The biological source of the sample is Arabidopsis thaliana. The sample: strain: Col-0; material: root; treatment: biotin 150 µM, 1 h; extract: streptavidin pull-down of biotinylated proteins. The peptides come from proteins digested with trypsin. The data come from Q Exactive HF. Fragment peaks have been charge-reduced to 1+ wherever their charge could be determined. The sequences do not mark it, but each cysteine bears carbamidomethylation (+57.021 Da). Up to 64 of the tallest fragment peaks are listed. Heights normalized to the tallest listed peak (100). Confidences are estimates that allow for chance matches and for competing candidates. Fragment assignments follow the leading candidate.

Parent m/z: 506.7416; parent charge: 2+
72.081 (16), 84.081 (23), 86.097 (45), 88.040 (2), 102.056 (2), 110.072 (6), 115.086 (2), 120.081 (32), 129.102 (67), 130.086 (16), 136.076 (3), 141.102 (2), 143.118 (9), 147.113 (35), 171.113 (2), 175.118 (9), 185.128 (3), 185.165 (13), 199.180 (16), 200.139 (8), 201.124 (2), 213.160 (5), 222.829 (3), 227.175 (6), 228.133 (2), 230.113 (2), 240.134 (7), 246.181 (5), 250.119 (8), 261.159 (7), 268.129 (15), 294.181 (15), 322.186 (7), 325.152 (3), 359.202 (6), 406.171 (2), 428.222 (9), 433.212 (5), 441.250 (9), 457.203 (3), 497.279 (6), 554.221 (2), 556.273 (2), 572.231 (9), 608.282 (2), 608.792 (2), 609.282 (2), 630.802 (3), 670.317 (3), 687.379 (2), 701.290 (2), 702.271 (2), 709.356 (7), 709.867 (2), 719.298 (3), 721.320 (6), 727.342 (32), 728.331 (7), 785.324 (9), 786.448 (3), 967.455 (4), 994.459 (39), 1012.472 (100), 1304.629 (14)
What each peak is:
84.081,imm(K-NH3)
88.040,imm(D)
102.056,imm(E)
120.081,imm(F)
129.102,y1-H2O
130.086,y1-NH3
147.113,y1
268.129,b2-H2O
294.181,y2
325.152,b3-H2O
428.222,y7²⁺
441.250,y3
457.203,b4
554.221,b5-H2O
556.273,y4
572.231,b5
670.317,y5
701.290,b6-H2O
702.271,b6-NH3
719.298,b6
727.342,y6
1012.472,prec
Peptide: (+27.99)-EKGNDFFK
Est. probability: 85%
PTMs: formylation on the N-terminus | Elemental formula: C46H65N11O15 | Calculated monoisotopic mass: 1011.4662 Da | Error: +2.5 ppm | Share of listed intensity explained: 56% | Backbone bonds with an ion: 7 of 7 | Neutral mass: 1011.469 Da